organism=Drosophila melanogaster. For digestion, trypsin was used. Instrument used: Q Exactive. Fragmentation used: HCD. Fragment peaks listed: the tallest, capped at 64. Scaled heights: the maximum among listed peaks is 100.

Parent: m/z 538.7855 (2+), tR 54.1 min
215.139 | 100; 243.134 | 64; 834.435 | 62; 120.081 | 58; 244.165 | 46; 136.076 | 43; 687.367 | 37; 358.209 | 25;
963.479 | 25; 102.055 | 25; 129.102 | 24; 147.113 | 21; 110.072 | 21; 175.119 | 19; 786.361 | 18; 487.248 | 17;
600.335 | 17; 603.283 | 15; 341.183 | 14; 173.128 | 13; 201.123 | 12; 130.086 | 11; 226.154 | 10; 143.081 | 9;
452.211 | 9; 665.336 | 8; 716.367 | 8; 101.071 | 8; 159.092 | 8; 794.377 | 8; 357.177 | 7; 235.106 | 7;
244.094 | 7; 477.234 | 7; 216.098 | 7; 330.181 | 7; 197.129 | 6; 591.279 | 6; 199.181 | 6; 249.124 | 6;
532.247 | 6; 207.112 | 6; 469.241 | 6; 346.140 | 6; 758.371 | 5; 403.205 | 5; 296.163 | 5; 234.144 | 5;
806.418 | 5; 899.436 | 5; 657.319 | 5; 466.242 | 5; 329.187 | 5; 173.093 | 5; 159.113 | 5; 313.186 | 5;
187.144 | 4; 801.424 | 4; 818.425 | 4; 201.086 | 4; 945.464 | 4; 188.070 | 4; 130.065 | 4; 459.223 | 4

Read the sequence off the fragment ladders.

Neutral precursor mass: 1075.556 Da, from m/z 538.7855 at charge 2+.

y series, read from the C-terminus, beginning at water plus a proton (19.018):
y1 147.113: +128.095 = K
y2 244.165: +97.052 = P
y3 358.209: +114.044 = N
y4 487.248: +129.039 = E
y5 600.335: +113.087 = L/I
y6 687.367: +87.032 = S
y7 834.435: +147.068 = F
y8 963.479: +129.044 = E
Difference between MH+ and the last y ion: 113.08 = L/I

From a start of one proton (1.007), the b ions read from the N-terminal end:
b2 243.134: +242.127 = a gap consistent with E + L/I, or K + N
b4 477.234: +234.100 = a gap consistent with A + Y, or F + S, or H + P

The matching peptide is IEFSLENPK; 1075.555 Da is its calculated mass. These steps cannot tell L from I.

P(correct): 0.99
Peak assignments: 147.113 y1 +K | 244.165 y2 +P | 358.209 y3 +N | 487.248 y4 +E | 600.335 y5 +L | 687.367 y6 +S | 834.435 y7 +F | 963.479 y8 +E | 243.134 b2 +IE | 477.234 b4 +FS | 129.102 y1-H2O | 130.086 y1-NH3 | 226.154 y2-H2O | 341.183 y3-NH3 | 469.241 y4-H2O | 945.464 y8-H2O | 459.223 b4-H2O | 215.139 a2 | 173.128 int. SL-CO | 201.123 int. SL | 207.112 int. FS-CO | 216.098 int. EN-CO | 235.106 int. FS | 244.094 int. EN | 357.177 int. LEN | 102.055 immonium E | 120.081 immonium F